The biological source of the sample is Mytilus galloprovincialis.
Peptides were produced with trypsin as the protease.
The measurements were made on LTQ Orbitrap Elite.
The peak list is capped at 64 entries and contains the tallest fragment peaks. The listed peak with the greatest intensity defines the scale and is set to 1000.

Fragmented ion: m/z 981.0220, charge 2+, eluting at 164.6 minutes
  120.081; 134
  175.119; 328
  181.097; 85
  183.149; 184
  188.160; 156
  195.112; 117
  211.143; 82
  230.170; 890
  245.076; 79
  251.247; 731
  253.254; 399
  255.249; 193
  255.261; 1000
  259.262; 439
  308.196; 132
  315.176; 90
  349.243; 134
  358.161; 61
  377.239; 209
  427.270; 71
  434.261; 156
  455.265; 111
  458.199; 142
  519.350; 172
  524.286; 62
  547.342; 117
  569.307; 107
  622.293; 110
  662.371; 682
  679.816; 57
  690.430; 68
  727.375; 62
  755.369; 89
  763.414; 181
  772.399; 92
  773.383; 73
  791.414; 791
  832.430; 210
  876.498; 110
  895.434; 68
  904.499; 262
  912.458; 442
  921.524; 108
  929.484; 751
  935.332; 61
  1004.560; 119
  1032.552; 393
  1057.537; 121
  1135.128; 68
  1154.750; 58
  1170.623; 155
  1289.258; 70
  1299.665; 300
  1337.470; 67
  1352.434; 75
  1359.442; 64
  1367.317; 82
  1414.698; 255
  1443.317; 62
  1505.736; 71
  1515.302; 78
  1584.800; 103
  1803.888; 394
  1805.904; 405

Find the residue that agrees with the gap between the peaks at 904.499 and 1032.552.
The gap equals 128.053 and corresponds to glutamine (Q), which has a residue mass of 128.059.

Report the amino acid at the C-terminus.
Arginine (R).

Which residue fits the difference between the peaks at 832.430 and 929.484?
Here the gap is 97.054, a match for proline (P) with its residue mass of 97.053.

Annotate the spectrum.
y1 at 175.12, y5 at 622.29, y7 at 832.43, y8 at 929.48, y9 at 1057.54, y10 at 1170.62, y11 at 1299.67, y12 at 1414.70, y14 at 1584.80, b1 at 377.24, b2 at 434.26, b3 at 547.34, b4 at 662.37, b5 at 791.41, b6 at 904.50, b7 at 1032.55, y4-17 at 458.20, y8-17 at 912.46, a1 at 349.24, a3 at 519.35, a5 at 763.41, a6 at 876.50, a7 at 1004.56, int. PI-28 at 183.15, int. PP at 195.11, int. PI at 211.14, int. DE at 245.08, int. PPI at 308.20, int. LDE at 358.16, int. PPIF at 455.27, int. PPIFN at 569.31, imm(F) at 120.08, tag ion at 230.17

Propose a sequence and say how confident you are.
(+229.16)-FGLDEIQPPIFNGER (confidence 99%)

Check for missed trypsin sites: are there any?
Missed sites: 0.

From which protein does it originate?
Uncharacterized protein (MGAL_10B060048, A0A8B6ERI4), residues 51 to 65; it is shared, with other genes numbering 1.

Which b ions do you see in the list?
b1, b2, b3, b4, b5, b6 and b7.

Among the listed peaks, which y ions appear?
y1, y5, y7, y8, y9, y10, y11, y12 and y14.